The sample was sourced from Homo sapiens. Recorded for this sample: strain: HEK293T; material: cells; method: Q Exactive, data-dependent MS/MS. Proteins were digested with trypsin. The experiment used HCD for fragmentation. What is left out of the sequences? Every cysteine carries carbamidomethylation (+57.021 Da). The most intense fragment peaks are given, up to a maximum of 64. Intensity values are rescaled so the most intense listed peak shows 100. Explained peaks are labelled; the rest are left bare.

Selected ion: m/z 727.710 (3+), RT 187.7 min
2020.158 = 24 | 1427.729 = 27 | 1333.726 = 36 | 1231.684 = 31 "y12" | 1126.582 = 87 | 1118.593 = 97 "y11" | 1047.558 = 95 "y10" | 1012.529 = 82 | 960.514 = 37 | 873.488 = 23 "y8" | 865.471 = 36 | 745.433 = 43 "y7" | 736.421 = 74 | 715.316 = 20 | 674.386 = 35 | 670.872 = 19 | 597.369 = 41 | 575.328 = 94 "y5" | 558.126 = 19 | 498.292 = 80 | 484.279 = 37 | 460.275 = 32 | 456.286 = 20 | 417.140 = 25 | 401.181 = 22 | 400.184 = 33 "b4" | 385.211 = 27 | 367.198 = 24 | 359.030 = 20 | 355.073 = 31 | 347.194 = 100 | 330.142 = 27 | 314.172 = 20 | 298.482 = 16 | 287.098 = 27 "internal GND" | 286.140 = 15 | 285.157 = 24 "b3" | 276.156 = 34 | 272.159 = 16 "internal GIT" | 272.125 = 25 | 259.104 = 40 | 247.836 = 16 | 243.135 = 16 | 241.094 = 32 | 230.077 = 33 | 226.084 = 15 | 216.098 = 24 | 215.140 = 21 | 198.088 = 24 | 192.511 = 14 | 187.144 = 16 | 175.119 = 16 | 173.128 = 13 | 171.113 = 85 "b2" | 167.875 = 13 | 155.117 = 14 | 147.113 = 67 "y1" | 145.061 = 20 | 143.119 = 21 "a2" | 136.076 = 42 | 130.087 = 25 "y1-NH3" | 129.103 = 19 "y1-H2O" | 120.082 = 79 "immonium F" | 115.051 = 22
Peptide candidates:
1. LGNDFMGITLASSQAVSNARK with an M+1 precursor (prob. 0.90)
Formula: C92H154N28O31S; Calculated mass: 2179.1056 Da; Protein match: Glyoxalase domain-containing protein 4 (GLOD4, Q9HC38)